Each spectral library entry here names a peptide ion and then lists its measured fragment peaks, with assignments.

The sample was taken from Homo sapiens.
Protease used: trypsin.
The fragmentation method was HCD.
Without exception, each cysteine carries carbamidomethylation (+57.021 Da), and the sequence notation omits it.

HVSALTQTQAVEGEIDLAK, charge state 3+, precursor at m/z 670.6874
(101.071, 70) [Imm-Q]
(110.071, 37) [Imm-H]
(129.102, 59) [y1-18]
(136.075, 40)
(215.139, 100) [internal LT]
(230.114, 38) [internal TQ]
(237.135, 48) [b2]
(242.150, 44)
(395.208, 31) [b4]
(410.721, 39) [b8-18^2]
(446.263, 35) [y4]
(508.287, 68) [b5]
(591.327, 53) [b6-18]
(609.336, 42) [b6]
(737.395, 53) [b7]
(745.411, 79) [y7]
(746.404, 33)
(874.447, 95) [y8]
(973.520, 67) [y9]
(1037.526, 31) [b10]
(1044.560, 59) [y10]
Match probability: 0.99

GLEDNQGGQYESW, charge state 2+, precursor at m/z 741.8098
(101.071, 6) [Imm-Q]
(102.055, 14) [Imm-E]
(120.081, 6)
(129.102, 13)
(130.065, 7)
(136.076, 28) [Imm-Y]
(143.118, 26) [a2]
(159.092, 31) [Imm-W]
(171.113, 17) [b2]
(186.088, 7) [internal QG]
(188.071, 100)
(199.072, 5) [internal ES-18]
(205.097, 75) [y1]
(217.082, 5) [internal ES]
(243.109, 17) [internal NQ]
(246.124, 12)
(265.119, 5) [internal YE-28]
(274.120, 6) [y2-18]
(292.129, 73) [y2]
(293.113, 12) [internal YE]
(300.157, 6) [b3]
(341.111, 7) [internal EDN-18]
(354.143, 5)
(358.135, 5) [internal DNQ]
(359.121, 4) [internal EDN]
(380.147, 4) [internal YES]
(415.178, 5) [b4]
(421.174, 6) [y3]
(489.268, 10)
(529.224, 8) [b5]
(583.210, 6)
(640.255, 8) [b6-17]
(657.282, 8) [b6]
(713.401, 4)
(754.299, 4) [b8-17]
(771.323, 6) [b8]
(788.362, 5)
(882.365, 9) [b9-17]
(899.388, 7) [b9]
(1045.422, 6) [b10-17]
Match probability: 0.99

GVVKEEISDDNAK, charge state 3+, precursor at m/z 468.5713
(129.102, 100) [a2]
(130.086, 4) [y1-17]
(147.113, 8) [y1]
(157.097, 15) [b2]
(188.071, 2)
(203.065, 4) [internal SD]
(218.150, 9) [y2]
(228.171, 9) [a3]
(230.076, 3) [internal DN]
(240.135, 4)
(256.166, 3) [b3]
(286.140, 3)
(318.091, 4) [internal SDD]
(332.193, 8) [y3]
(345.103, 4) [internal DDN]
(357.213, 5) [internal VKE]
(387.187, 5) [internal KEE]
(415.182, 5)
(430.192, 3) [y4-17]
(432.140, 3)
(447.221, 13) [y4]
(456.257, 8)
(486.255, 6) [internal VKEE]
(495.291, 5) [b5-18]
(500.270, 2) [internal KEEI]
(503.173, 4)
(513.302, 7) [b5]
(562.247, 18) [y5]
(574.777, 9) [y10^2]
(614.350, 3) [a6]
(624.314, 7) [y11^2]
(631.271, 3) [y6-18]
(642.346, 29) [b6]
(649.279, 48) [y6]
(755.430, 4) [b7]
(762.364, 6) [y7]
(873.387, 3) [y8-18]
(891.406, 6) [y8]
(1002.437, 4) [y9-18]
(1020.451, 13) [y9]
Match probability: 0.99

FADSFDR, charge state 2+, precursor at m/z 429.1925
(110.071, 1)
(120.081, 100) [Imm-F]
(129.102, 1)
(158.093, 1) [y1-17]
(175.119, 13) [y1]
(187.071, 1) [internal AD]
(191.118, 26) [a2]
(219.113, 8) [b2]
(273.119, 4) [y2-17]
(274.103, 1) [internal ADS]
(290.146, 2) [y2]
(332.126, 1)
(334.140, 2) [b3]
(359.030, 2)
(420.186, 2) [prec-18^2]
(437.215, 3) [y3]
(524.246, 23) [y4]
(621.262, 3) [y5-18]
(622.247, 2) [y5-17]
(639.273, 47) [y5]
(692.297, 3) [y6-18]
(710.310, 41) [y6]
Match probability: 0.99

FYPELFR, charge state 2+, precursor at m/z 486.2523
(120.081, 42) [Imm-F]
(136.076, 53) [Imm-Y]
(175.119, 7) [y1]
(199.108, 7) [internal PE-28]
(227.103, 10) [internal PE]
(242.150, 1)
(283.144, 38) [a2]
(302.150, 1)
(305.161, 3) [y2-17]
(311.139, 3) [b2]
(322.186, 4) [y2]
(331.187, 33) [y5^2]
(340.186, 5) [internal PEL]
(412.719, 1) [y6^2]
(418.244, 2) [y3-17]
(435.271, 17) [y3]
(546.307, 1) [y4-18]
(564.313, 24) [y4]
(643.360, 2) [y5-18]
(644.340, 5) [y5-17]
(661.366, 100) [y5]
(824.432, 4) [y6]
Match probability: 0.99